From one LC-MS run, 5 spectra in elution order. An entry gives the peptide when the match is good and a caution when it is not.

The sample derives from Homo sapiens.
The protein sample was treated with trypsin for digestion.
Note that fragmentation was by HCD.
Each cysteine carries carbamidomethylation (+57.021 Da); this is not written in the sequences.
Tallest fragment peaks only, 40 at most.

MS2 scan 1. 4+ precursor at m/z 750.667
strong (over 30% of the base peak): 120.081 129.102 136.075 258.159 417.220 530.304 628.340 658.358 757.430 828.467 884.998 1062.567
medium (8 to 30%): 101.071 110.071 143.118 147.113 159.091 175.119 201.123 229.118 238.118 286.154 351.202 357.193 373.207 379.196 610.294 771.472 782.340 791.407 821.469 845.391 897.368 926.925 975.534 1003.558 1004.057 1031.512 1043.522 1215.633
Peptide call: RLTVTSLQETGLKVNQPASFAVQLNGAR at M+1
Estimated probability: 90%
Modified residues: none
Elemental formula: C130H220N40O41
Share of listed intensity explained: 47%
Organism: Homo sapiens
Annotation: 101.071 [imm(Q)]; 120.081 [imm(F)]; 175.119 [y1]; 201.123 [int TV]; 286.154 [y3-NH3]; 417.220 [y4]; 530.304 [y5]; 658.358 [y6]; 757.430 [y7]; 771.472 [b7]; 828.467 [y8]; 884.998 [b16 2+]; 975.534 [y9]; 1003.558 [b19-H2O 2+]; 1004.057 [b19-H2O 2+ iso1]; 1062.567 [y10]

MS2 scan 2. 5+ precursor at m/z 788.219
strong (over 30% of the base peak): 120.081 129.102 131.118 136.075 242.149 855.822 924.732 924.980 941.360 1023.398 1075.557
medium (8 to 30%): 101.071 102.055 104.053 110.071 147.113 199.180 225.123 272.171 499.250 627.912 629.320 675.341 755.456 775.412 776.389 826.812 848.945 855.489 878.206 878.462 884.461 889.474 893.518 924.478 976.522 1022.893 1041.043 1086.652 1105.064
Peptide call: LQNALNEQRVEFATLQEALAHALTEKEGKDQELAK at M+1
Estimated probability: 60%
Annotation: 101.071 [imm(Q)]; 102.055 [imm(E)]; 110.071 [imm(H)]; 120.081 [imm(F)]; 129.102 [y1-H2O]; 147.113 [y1]; 225.123 [b2-NH3]; 242.149 [b2]; 629.320 [y11-NH3 2+]; 848.945 [y15 2+]; 884.461 [y16 2+]; 976.522 [y18 2+]; 1041.043 [y19 2+]; 1105.064 [y20 2+]

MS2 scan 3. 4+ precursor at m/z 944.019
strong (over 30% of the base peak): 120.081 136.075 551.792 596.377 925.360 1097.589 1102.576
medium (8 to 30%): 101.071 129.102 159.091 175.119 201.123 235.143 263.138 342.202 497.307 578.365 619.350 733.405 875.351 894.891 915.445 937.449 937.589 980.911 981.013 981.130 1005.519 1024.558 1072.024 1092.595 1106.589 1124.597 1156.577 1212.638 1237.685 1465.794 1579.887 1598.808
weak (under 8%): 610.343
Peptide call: VYSPHVLNLTLIDLPGITKVPVGDQPPDIEYQIK at M+1
Estimated probability: 60%
Annotation: 101.071 [imm(Q)]; 129.102 [y1-H2O]; 136.075 [imm(Y)]; 235.143 [a2]; 263.138 [b2]; 342.202 [int LID]; 497.307 [int PGITK]; 551.792 [y9 2+]; 596.377 [int PGITKV]; 610.343 [b11-H2O 2+]; 619.350 [b11 2+]; 733.405 [b13 2+]; 1005.519 [y8]; 1097.589 [y20 2+]; 1102.576 [y9]; 1106.589 [b10-H2O]; 1237.685 [b11]; 1465.794 [b13]; 1598.808 [y14]

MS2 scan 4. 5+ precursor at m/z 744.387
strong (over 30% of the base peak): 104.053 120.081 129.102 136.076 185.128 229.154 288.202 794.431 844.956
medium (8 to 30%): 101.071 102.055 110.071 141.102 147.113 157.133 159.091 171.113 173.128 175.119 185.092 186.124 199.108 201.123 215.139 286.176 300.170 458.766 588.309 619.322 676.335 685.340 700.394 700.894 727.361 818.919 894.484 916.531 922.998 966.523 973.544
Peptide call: LATPTYGDLNHLVSATMSGVTTSLRFPGQLNADLR at M+1
Estimated probability: 80%
Other possibilities: LATPTYGDLN[Deamidated]HLVSATMSGVTTSLRFPGQLNADLR (confidence 5%)
Organism: Homo sapiens
Annotation, assuming the first: 101.071 [imm(Q)]; 104.053 [imm(M)]; 110.071 [imm(H)]; 120.081 [imm(F)]; 136.076 [imm(Y)]; 157.133 [a2]; 171.113 [int TP-CO]; 173.128 [int VT-CO]; 175.119 [y1]; 185.128 [b2]; 199.108 [int TP]; 201.123 [int VT]; 286.176 [b3]; 288.202 [y2]; 588.309 [y5]; 700.394 [y12 2+]; 700.894 [y12 2+ iso1]; 794.431 [y14 2+]; 818.919 [b16-H2O 2+]; 844.956 [y15 2+]; 894.484 [y16 2+]; 922.998 [y17 2+]; 966.523 [y18 2+]

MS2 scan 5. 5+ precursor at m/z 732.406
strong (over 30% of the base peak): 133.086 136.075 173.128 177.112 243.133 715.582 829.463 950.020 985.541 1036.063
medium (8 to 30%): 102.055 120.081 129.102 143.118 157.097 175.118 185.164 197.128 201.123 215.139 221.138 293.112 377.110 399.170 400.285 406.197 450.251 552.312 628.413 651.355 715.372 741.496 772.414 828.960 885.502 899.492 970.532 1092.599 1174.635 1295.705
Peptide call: VGAGAPVYLAAVLEYLTAEILELAGNAARDNKKTR
Estimated probability: 90%
Modified residues: none
Elemental formula: C163H269N45O50
Share of listed intensity explained: 57%
Annotation: 102.055 [imm(E)]; 129.102 [a2]; 136.075 [imm(Y)]; 157.097 [b2]; 175.118 [y1]; 197.128 [int PV]; 215.139 [int LT]; 243.133 [int LE]; 293.112 [int EY]; 406.197 [int LEY]; 552.312 [b7]; 651.355 [y12 2+]; 715.372 [b8]; 772.414 [y14 2+]; 828.960 [y15 2+]; 829.463 [y15 2+ iso1]; 885.502 [y16 2+]; 899.492 [b10]; 950.020 [y17 2+]; 970.532 [b11]; 985.541 [y18 2+]; 1036.063 [y19 2+]; 1092.599 [y20 2+]